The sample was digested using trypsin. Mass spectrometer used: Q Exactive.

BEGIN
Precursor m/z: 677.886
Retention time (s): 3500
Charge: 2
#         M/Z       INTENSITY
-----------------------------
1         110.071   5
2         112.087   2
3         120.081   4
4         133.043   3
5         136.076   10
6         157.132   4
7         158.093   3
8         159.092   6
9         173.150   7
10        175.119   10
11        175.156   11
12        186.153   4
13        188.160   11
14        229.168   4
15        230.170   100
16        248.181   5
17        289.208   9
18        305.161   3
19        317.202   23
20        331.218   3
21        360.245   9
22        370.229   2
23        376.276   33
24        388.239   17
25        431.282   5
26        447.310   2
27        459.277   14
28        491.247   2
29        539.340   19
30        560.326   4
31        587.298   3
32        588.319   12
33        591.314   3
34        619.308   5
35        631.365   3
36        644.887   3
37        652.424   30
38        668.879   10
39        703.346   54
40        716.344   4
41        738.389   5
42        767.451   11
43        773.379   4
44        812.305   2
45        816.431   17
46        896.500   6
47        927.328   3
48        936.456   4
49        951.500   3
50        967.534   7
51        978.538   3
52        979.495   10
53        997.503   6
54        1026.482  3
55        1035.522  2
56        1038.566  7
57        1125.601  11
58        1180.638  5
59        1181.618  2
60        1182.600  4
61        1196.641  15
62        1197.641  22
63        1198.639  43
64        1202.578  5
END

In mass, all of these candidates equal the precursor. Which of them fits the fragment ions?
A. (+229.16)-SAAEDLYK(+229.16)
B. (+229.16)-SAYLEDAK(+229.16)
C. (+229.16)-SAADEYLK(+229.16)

A.

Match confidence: 99%
Fragment assignments:
intact tag	230.170
b5	703.346
y1	376.276
y3	652.424
b1	317.202
y2	539.340
b6	816.431
b2	388.239
b3	459.277
b4	588.319
y4	767.451
b7	979.495
precursor-H2O^2+	668.879
immonium Y	136.076
a2	360.245
a1	289.208
y7	1038.566
y6	967.534
y5	896.500
a3	431.282
a4	560.326
a7	951.500
b2-H2O	370.229